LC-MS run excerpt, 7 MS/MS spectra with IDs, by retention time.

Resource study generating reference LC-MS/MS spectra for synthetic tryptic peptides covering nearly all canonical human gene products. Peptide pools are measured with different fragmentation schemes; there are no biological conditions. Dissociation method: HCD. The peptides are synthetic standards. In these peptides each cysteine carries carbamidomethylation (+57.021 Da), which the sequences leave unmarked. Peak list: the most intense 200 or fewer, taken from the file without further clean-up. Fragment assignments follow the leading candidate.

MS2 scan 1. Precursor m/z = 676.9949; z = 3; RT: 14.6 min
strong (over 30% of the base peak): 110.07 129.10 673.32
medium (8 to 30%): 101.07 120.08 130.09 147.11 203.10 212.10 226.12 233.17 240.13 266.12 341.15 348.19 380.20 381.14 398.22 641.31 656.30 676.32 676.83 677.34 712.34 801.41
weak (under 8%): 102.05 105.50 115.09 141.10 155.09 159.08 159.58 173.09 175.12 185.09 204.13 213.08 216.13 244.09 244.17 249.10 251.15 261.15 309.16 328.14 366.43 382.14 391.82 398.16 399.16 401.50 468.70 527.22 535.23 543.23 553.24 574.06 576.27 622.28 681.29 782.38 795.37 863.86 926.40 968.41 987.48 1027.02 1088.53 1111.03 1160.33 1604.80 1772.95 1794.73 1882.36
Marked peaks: 147.11: y1 | 261.15: y2 | 348.19: y3 | 576.27: y5 | 673.32: y6 | 801.41: y7 | 987.48: y9 | 1088.53: y10 | 398.22: b3 | 641.31: b5 | 712.34: b6 | 129.10: y1-H2O | 130.09: y1-NH3 | 656.30: y6-NH3 | 380.20: b3-H2O | 795.37: b7-H2O | 233.17: a2 | 101.07: imm Q | 102.05: imm E | 110.07: imm H | 120.08: imm F
Likeliest peptide: FLHQDATQTGEKPNNSNK
Conf.: 99%
Mods: none; Calculated mass: 2027.9661 Da; Measured neutral mass: 2027.963 Da

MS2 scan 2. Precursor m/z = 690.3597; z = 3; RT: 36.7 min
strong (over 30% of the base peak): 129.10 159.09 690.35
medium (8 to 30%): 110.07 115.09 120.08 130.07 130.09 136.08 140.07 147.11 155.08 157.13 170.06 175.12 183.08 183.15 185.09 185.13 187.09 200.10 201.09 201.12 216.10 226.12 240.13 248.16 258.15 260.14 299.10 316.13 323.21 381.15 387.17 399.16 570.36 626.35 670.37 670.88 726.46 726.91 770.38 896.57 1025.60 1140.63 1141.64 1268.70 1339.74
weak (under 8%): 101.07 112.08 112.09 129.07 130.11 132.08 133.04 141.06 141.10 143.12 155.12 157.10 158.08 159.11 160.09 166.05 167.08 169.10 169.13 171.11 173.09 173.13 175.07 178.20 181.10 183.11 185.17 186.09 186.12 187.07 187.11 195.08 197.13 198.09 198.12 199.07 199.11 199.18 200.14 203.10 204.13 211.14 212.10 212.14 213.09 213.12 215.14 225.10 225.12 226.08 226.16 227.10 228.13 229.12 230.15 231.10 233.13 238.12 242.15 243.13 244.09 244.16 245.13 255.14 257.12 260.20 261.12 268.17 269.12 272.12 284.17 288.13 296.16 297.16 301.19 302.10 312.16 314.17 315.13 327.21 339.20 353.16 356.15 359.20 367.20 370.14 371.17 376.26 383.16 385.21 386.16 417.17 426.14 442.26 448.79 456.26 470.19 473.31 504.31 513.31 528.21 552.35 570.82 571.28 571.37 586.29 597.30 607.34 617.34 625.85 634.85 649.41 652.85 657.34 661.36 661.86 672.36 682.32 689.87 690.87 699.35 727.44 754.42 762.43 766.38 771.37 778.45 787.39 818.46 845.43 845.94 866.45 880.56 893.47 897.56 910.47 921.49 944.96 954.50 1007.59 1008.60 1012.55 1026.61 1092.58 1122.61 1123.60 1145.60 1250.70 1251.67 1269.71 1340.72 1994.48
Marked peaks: 147.11: y1 | 248.16: y2 | 376.26: y3 | 473.31: y4 | 570.36: y5 | 726.46: y6 | 896.57: y8 | 448.79: y8++ | 1025.60: y9 | 513.31: y9++ | 1140.63: y10 | 570.82: y10++ | 1268.70: y11 | 634.85: y11++ | 1339.74: y12 | 670.37: y12++ | 726.91: y13++ | 762.43: y14++ | 231.10: b2 | 417.17: b3 | 129.10: y1-H2O | 130.09: y1-NH3 | 230.15: y2-H2O | 552.35: y5-H2O | 1007.59: y9-H2O | 504.31: y9-H2O++ | 1122.61: y10-H2O | 1123.60: y10-NH3 | 1250.70: y11-H2O | 1251.67: y11-NH3 | 625.85: y11-H2O++ | 661.36: y12-H2O++ | 661.86: y12-NH3++ | 213.09: b2-H2O | 399.16: b3-H2O | 528.21: b4-H2O | 203.10: a2 | 296.16: internal EAL-H2O | 302.10: internal DEG | 314.17: internal EAL | 315.13: internal AQD | 323.21: internal PPK | 387.17: internal WEA | 456.26: internal EGLR | 101.07: imm Q | 112.09: imm R-NH3 | 159.09: imm W | 130.11: y1-H2O isotope | 160.09: imm W isotope | 670.88: y12++ isotope | 1008.60: y9-H2O isotope | 1026.61: y9 isotope | 1141.64: y10 isotope | 1269.71: y11 isotope
Likeliest peptide: ETWEALAQDEGLRPPKTK
Conf.: 99%
Mods: none; Calculated mass: 2068.0589 Da; Measured neutral mass: 2068.057 Da

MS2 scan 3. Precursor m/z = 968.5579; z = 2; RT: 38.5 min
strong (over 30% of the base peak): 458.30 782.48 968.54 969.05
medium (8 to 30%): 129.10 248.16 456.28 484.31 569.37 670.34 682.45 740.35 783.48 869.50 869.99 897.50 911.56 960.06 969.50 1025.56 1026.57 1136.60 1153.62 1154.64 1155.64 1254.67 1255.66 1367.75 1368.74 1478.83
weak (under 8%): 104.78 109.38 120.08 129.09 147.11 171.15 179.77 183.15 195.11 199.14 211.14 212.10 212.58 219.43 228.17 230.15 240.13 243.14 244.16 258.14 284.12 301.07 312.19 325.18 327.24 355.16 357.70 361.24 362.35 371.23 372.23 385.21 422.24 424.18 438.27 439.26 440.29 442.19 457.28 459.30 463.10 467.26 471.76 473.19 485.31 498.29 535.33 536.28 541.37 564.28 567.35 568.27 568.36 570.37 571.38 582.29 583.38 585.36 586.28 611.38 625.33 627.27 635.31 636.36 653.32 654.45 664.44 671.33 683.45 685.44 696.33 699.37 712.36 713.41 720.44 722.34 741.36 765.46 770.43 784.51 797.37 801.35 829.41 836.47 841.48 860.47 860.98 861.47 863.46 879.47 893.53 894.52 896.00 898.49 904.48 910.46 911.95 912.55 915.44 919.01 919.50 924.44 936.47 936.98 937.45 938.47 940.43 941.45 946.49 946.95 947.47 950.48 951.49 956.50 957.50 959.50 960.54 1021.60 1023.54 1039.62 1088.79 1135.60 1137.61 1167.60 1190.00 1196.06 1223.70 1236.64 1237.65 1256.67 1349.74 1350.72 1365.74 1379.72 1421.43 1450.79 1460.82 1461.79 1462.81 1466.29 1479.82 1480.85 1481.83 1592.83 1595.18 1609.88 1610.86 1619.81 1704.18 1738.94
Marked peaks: 147.11: y1 | 248.16: y2 | 361.24: y3 | 458.30: y4 | 571.38: y5 | 782.48: y7 | 897.50: y8 | 1025.56: y10 | 1153.62: y11 | 1254.67: y12 | 1367.75: y13 | 1480.85: y14 | 1609.88: y15 | 869.50: y16++ | 199.14: b2 | 327.24: b3 | 456.28: b4 | 569.37: b5 | 682.45: b6 | 911.56: b8 | 1039.62: b10 | 1154.64: b11 | 1365.74: b13 | 1478.83: b14 | 129.10: y1-H2O | 230.15: y2-H2O | 440.29: y4-H2O | 1135.60: y11-H2O | 1136.60: y11-NH3 | 1237.65: y12-NH3 | 1349.74: y13-H2O | 1350.72: y13-NH3 | 1462.81: y14-H2O | 860.98: y16-NH3++ | 438.27: b4-H2O | 439.26: b4-NH3 | 664.44: b6-H2O | 893.53: b8-H2O | 894.52: b8-NH3 | 1021.60: b10-H2O | 1137.61: b11-NH3 | 1460.82: b14-H2O | 1461.79: b14-NH3 | 836.47: b16-NH3++ | 171.15: a2 | 541.37: a5 | 654.45: a6 | 183.15: internal LP-CO | 211.14: internal LP | 212.10: internal PN | 228.17: internal VK | 240.13: internal KE-H2O | 258.14: internal KE | 284.12: internal ADP | 312.19: internal PLT | 325.18: internal PNL | 371.23: internal KEL | 422.24: internal PNLP | 484.31: internal KELL | 535.33: internal PNLPL | 372.23: internal KEL isotope | 457.28: b4 isotope | 459.30: y4 isotope | 570.37: b5 isotope | 683.45: b6 isotope | 783.48: y7 isotope | 861.47: y16-NH3++ isotope | 869.99: y16++ isotope | 1026.57: y10 isotope | 1155.64: b11 isotope | 1255.66: y12 isotope | 1256.67: y12 2nd isotope
Likeliest peptide: VVKELLTQGADPNLPLTK
Conf.: 99%
Mods: none; Calculated mass: 1935.1041 Da; Measured neutral mass: 1935.101 Da

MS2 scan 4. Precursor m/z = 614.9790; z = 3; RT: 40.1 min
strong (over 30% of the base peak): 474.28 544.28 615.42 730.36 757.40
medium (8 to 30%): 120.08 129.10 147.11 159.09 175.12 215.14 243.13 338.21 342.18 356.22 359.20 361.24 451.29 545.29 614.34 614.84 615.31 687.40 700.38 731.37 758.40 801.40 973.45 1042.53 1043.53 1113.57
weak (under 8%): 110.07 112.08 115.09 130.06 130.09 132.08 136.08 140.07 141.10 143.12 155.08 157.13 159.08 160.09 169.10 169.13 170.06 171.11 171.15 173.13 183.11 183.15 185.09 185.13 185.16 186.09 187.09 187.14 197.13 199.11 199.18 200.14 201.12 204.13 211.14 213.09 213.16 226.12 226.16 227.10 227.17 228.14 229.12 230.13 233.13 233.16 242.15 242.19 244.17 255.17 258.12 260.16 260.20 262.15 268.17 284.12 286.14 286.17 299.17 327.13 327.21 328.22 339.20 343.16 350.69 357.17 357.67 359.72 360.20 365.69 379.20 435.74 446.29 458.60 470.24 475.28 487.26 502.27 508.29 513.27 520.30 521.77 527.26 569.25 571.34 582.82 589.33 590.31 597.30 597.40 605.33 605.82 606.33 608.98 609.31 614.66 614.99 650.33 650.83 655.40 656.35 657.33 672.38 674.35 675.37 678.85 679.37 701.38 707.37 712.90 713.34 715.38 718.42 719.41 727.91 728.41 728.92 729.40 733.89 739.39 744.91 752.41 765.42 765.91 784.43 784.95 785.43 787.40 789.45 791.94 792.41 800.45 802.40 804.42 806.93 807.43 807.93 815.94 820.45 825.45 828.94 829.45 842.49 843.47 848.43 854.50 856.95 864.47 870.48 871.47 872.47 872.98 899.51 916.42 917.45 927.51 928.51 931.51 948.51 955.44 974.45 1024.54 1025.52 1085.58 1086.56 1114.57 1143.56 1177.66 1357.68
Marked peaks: 175.12: y1 | 262.15: y2 | 359.20: y3 | 487.26: y4 | 544.28: y5 | 730.36: y6 | 365.69: y6++ | 801.40: y7 | 916.42: y8 | 973.45: y9 | 1143.56: y11 | 327.21: b3 | 474.28: b4 | 571.34: b5 | 286.17: b5++ | 700.38: b6 | 350.69: b6++ | 757.40: b7 | 379.20: b7++ | 870.48: b8 | 435.74: b8++ | 927.51: b9 | 1042.53: b10 | 521.77: b10++ | 1113.57: b11 | 650.33: b12++ | 342.18: y3-NH3 | 470.24: y4-NH3 | 527.26: y5-NH3 | 713.34: y6-NH3 | 357.17: y6-NH3++ | 955.44: y9-H2O | 739.39: b7-H2O | 1025.52: b10-NH3 | 446.29: a4 | 729.40: a7 | 842.49: a8 | 899.51: a9 | 608.98: p-H2O+++ | 143.12: internal AV-CO | 171.11: internal AV | 185.09: internal PS | 186.09: internal GQ | 199.11: internal PE-CO | 226.12: internal QP | 227.10: internal PE | 228.14: internal GLG | 230.13: internal AW-CO | 258.12: internal AW | 284.12: internal PEG | 286.14: internal LGD | 343.16: internal GLGD | 569.25: internal PEGLGD | 120.08: imm F | 159.09: imm W | 160.09: imm W isotope | 357.67: y6-NH3++ isotope | 360.20: y3 isotope | 475.28: b4 isotope | 545.29: y5 isotope | 650.83: b12++ isotope | 701.38: b6 isotope | 731.37: y6 isotope | 758.40: b7 isotope | 802.40: y7 isotope | 928.51: b9 isotope | 974.45: y9 isotope | 1043.53: b10 isotope | 1114.57: b11 isotope
Likeliest peptide: RAVFPEGLGDAWGQPSR
Conf.: 99%
Mods: none; Calculated mass: 1841.9173 Da; Measured neutral mass: 1841.915 Da

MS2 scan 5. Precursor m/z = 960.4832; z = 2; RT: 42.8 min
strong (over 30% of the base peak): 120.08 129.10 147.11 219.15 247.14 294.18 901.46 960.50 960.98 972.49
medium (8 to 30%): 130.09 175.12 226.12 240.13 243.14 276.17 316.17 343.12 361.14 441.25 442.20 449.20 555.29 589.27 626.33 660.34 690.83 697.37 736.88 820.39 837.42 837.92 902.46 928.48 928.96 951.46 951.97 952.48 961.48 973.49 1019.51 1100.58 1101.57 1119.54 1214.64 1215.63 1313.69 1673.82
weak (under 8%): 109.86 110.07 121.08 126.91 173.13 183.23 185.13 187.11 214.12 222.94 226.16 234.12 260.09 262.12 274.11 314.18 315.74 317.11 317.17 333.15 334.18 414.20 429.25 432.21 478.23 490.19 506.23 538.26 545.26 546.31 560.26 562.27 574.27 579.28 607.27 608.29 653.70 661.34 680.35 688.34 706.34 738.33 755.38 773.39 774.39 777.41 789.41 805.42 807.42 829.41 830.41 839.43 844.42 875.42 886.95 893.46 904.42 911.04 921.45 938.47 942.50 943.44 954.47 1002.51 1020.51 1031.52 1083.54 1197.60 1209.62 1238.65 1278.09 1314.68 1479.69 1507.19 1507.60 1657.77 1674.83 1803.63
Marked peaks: 147.11: y1 | 294.18: y2 | 441.25: y3 | 555.29: y4 | 626.33: y5 | 697.37: y6 | 844.42: y7 | 901.46: y8 | 972.49: y9 | 1100.58: y10 | 1214.64: y11 | 1313.69: y12 | 1673.82: y16 | 837.42: y16++ | 886.95: y17++ | 247.14: b2 | 334.18: b3 | 449.20: b4 | 607.27: b6 | 706.34: b7 | 820.39: b8 | 1019.51: b10 | 129.10: y1-H2O | 130.09: y1-NH3 | 276.17: y2-H2O | 538.26: y4-NH3 | 680.35: y6-NH3 | 478.23: y9-NH3++ | 1083.54: y10-NH3 | 1197.60: y11-NH3 | 316.17: b3-H2O | 589.27: b6-H2O | 688.34: b7-H2O | 219.15: a2 | 579.28: a6 | 951.46: p-H2O++ | 187.11: internal VS | 214.12: internal VN | 234.12: internal NF-CO | 243.14: internal NK | 260.09: internal SDG | 262.12: internal NF | 274.11: internal DGT | 314.18: internal NKA | 361.14: internal SDGT | 120.08: imm F | 121.08: imm F isotope | 837.92: y16++ isotope | 902.46: y8 isotope | 951.97: p-H2O++ isotope | 952.48: p-H2O++ 2nd isotope | 973.49: y9 isotope | 1020.51: b10 isotope | 1314.68: y12 isotope | 1674.83: y16 isotope
Likeliest peptide: FVSDGTVNKAGFAANFFK
Conf.: 99%
Mods: none; Calculated mass: 1918.9577 Da; Measured neutral mass: 1918.952 Da

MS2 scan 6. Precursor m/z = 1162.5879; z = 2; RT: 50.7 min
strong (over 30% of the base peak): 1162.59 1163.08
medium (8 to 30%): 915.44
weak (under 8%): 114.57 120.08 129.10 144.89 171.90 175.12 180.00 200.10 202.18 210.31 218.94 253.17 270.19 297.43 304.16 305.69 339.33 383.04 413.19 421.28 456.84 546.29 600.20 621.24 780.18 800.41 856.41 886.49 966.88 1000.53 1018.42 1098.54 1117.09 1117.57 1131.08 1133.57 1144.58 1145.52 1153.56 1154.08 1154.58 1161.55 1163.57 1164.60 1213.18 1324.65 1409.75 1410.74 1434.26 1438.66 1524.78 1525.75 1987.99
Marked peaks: 175.12: y1 | 304.16: y2 | 546.29: y4 | 886.49: y7 | 1000.53: y8 | 1409.75: y11 | 1524.78: y12 | 270.19: b2 | 800.41: b6 | 915.44: b7 | 1324.65: b10 | 1438.66: b11 | 253.17: b2-NH3 | 413.19: b3-NH3 | 1153.56: p-H2O++ | 1154.08: p-NH3++ | 120.08: imm F | 1154.58: p-NH3++ isotope
Likeliest peptide: LRCLQEDFVYNLQVLEER
Conf.: 90%
Mods: only the fixed ones; Calculated mass: 2323.1631 Da; Measured neutral mass: 2323.161 Da

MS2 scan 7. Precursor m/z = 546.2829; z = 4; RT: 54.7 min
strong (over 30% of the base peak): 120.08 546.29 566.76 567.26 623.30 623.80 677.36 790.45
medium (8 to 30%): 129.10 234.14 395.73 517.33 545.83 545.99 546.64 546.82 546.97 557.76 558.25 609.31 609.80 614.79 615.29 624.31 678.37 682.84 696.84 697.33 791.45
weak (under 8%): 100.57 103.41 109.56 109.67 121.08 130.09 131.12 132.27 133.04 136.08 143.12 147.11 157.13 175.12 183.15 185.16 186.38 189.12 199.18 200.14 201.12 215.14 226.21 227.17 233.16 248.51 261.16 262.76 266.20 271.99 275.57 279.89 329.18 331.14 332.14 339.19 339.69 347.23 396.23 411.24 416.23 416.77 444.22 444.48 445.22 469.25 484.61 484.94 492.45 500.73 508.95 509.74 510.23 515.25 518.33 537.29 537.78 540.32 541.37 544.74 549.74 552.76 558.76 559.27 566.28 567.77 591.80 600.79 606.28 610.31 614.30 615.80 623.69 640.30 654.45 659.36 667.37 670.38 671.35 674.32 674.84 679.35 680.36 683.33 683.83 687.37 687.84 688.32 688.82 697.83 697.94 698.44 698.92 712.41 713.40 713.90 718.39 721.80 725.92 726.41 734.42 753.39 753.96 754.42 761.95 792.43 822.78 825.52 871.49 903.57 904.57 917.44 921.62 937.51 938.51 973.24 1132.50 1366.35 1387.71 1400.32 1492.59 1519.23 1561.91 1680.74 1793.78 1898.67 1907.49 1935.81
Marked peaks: 147.11: y1 | 234.14: y2 | 347.23: y3 | 517.33: y5 | 677.36: y6 | 339.19: y6++ | 790.45: y7 | 395.73: y7++ | 937.51: y8 | 469.25: y8++ | 917.44: b7 | 509.74: b8++ | 1132.50: b9 | 566.76: b9++ | 623.30: b10++ | 696.84: b11++ | 753.39: b12++ | 129.10: y1-H2O | 130.09: y1-NH3 | 659.36: y6-H2O | 500.73: b8-H2O++ | 557.76: b9-H2O++ | 558.25: b9-NH3++ | 614.30: b10-H2O++ | 614.79: b10-NH3++ | 687.84: b11-H2O++ | 688.32: b11-NH3++ | 199.18: internal LL-CO | 201.12: internal LS | 227.17: internal LL | 233.16: internal LF-CO | 261.16: internal LF | 331.14: internal LCG | 444.22: internal LCGL | 120.08: imm F | 133.04: imm C(cam) | 121.08: imm F isotope | 332.14: internal LCG isotope | 339.69: y6++ isotope | 396.23: y7++ isotope | 558.76: b9-NH3++ isotope | 567.26: b9++ isotope | 567.77: b9++ 2nd isotope | 615.29: b10-NH3++ isotope | 615.80: b10-NH3++ 2nd isotope | 623.80: b10++ isotope | 624.31: b10++ 2nd isotope | 678.37: y6 isotope | 688.82: b11-NH3++ isotope | 697.33: b11++ isotope | 697.83: b11++ 2nd isotope | 791.45: y7 isotope | 938.51: y8 isotope
Likeliest peptide: NKDHFQFTNLFLCGLLSK
Conf.: 99%
Mods: only the fixed ones; Calculated mass: 2181.1041 Da; Measured neutral mass: 2181.102 Da